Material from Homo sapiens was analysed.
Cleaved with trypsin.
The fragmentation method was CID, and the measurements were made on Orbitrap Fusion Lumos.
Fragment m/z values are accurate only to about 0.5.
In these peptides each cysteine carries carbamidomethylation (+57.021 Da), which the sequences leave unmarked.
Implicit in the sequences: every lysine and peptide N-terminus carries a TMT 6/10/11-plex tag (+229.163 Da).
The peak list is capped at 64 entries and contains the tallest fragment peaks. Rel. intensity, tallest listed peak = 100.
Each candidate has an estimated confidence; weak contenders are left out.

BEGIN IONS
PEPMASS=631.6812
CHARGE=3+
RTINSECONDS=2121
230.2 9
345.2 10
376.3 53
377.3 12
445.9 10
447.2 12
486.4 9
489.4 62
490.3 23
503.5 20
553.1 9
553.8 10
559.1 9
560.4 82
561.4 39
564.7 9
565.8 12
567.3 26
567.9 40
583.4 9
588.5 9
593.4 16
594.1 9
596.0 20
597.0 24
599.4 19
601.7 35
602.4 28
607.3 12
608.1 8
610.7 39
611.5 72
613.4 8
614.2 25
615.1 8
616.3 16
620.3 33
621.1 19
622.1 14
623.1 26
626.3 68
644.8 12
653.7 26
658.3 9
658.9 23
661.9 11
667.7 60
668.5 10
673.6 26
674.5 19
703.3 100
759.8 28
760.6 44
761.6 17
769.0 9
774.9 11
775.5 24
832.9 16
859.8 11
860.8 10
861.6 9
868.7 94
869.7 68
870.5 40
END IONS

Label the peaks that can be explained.
m/z 376.3: y1 +K
m/z 489.4: y2 +L
m/z 560.4: y3 +A
m/z 673.6: y4 +L
m/z 760.6: y5 +S
m/z 774.9: y11++
m/z 345.2: b1 +D
m/z 503.5: b6++
m/z 567.3: b7++ +Q
m/z 610.7: b8++ +S
m/z 667.7: b9++ +L
m/z 703.3: b10++ +A
m/z 613.4: b3-NH3
m/z 377.3: y1 13C
m/z 490.3: y2 13C
m/z 561.4: y3 13C
m/z 761.6: y5 13C

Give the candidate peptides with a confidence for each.
1. DRECQSQSLALK (99%)

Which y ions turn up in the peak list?
y1, y2, y3, y4, y5 and y11.

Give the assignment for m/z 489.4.
The ion observed at m/z 489.4 is y2. It represents the last 2 residues (LK), charge 1+.